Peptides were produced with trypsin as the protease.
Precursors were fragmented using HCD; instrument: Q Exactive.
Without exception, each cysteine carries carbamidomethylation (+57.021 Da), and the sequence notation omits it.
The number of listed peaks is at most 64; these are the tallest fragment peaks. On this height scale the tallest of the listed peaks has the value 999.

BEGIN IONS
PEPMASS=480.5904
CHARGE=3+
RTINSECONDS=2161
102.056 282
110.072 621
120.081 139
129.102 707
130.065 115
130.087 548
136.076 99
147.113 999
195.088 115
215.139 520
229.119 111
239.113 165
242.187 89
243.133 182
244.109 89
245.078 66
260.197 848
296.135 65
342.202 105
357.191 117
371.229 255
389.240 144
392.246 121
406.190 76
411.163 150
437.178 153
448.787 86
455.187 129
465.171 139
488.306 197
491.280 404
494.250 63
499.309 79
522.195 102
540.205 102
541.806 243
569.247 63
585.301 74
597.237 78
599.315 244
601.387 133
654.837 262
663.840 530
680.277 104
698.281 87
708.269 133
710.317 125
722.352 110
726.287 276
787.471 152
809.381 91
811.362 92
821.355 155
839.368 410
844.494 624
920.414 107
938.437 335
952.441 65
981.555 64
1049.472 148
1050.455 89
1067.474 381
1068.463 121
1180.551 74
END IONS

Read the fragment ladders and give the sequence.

Precursor: m/z 480.5904; charge: 3+; neutral mass: 1438.749 Da.

y ladder from the C-terminus, baseline water + proton = 19.018:
y1 147.113: +128.095 = K
y2 260.197: +113.084 = L/I
y3 389.240: +129.043 = E
y4 488.306: +99.066 = V
y5 601.387: +113.081 = L/I
y6 787.471: +186.084 = W
y7 844.494: +57.023 = G
y8 981.555: +137.061 = H
Remaining mass between the last y ion and MH+: 458.20 = a gap, not read here

b series, N-terminal residue first, counted from a proton (1.007):
b2 243.133: +242.126 = possibly E + L/I, or K + N (order not shown)
b 839.368: +596.235 = a gap, not read here
b 952.441: +113.073 = L/I
b 1180.551: +228.110 = possibly D + L/I, or E + V, or M + P (order not shown)
What is left from the last b ion to MH+ less water: 241.20 = possibly K + L/I (order not shown)

Given the precursor mass, the b ion at 243.133 and the y ion at 981.555 break bonds that are 216.08 apart: possibly D + T, or E + S (order not shown)

Putting the steps together: [gap 242.126][gap 216.08]HGWLVELK. This is not a full sequence. Mass does not tell L from I, so L stands for either.

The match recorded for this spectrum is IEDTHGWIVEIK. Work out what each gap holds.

Gap 242.126 -> IE (242.127)
Gap 216.08 -> DT (216.075)
The whole peptide comes to 1438.746 Da, against 1438.749 measured.

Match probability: 99%
Ion assignments: imm(E) (102.056), imm(H) (110.072), y1-H2O (129.102), y1-NH3 (130.087), y1 (147.113), internal HG (195.088), a2 (215.139), internal VE (229.119), internal TH (239.113), y2-H2O (242.187), b2 (243.133), internal GW (244.109), internal ED (245.078), y2 (260.197), internal THG (296.135), internal IVE (342.202), internal GWI (357.191), y3-H2O (371.229), y3 (389.240), internal DTHG (411.163), y4 (488.306), y8 2+ (491.280), internal HGWI (494.250), y9 2+ (541.806), y10 2+ (599.315), y5 (601.387), y11-H2O 2+ (654.837), y11 2+ (663.840), y6 (787.471), b7-H2O (821.355), b7 (839.368), y7 (844.494), b8 (952.441), y8 (981.555), b10 (1180.551)